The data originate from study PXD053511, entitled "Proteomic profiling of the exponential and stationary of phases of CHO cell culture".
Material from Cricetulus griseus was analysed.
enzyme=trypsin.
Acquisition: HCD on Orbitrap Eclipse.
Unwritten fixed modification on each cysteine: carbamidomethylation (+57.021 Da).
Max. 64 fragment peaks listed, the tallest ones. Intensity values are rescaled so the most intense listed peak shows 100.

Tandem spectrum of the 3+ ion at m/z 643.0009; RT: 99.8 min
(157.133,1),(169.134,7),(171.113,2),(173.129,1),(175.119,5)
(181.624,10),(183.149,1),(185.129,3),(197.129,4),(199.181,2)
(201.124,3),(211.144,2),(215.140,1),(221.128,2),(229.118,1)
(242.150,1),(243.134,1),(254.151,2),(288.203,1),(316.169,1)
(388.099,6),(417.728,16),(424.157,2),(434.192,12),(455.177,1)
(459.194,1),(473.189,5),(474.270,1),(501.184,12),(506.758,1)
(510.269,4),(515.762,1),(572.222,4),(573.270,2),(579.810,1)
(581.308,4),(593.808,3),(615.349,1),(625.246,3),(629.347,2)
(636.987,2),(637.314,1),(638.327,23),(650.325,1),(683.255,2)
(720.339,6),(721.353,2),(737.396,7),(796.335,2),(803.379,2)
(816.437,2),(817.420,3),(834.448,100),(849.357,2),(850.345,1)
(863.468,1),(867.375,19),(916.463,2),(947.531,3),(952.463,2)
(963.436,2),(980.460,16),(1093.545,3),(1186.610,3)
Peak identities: 157.133: a2, 169.134: internal PV-CO, 175.119: y1, 183.149: internal LP-CO, 185.129: b2, 197.129: internal PV, 211.144: internal LP, 254.151: internal PVG, 316.169: b3, 417.728: y8++, 424.157: internal EFM[+15.9949], 474.270: y9++, 510.269: y4, 573.270: b5, 581.308: y5, 638.327: y6, 720.339: b6, 737.396: y7, 803.379: b7-CH4SO, 816.437: y8-H2O, 817.420: y8-NH3, 834.448: y8, 849.357: b7-H2O, 850.345: b7-NH3, 867.375: b7, 916.463: b8-CH4SO, 947.531: y9, 952.463: a8, 963.436: b8-NH3, 980.460: b8, 1093.545: b9
Plausible peptides: {"LAMQEFM[+15.9949]ILPVGASTFR": "99%"}
Modified residues: oxidation on M7; Elemental formula: C87H139N21O24S2; Calculated mass: 1925.9743 Da; Precursor error: +3.4 ppm; Share of listed intensity explained: 72%; Neutral mass: 1925.981 Da; Order taken from the database: L1-A2, Q4-E5, S14-F16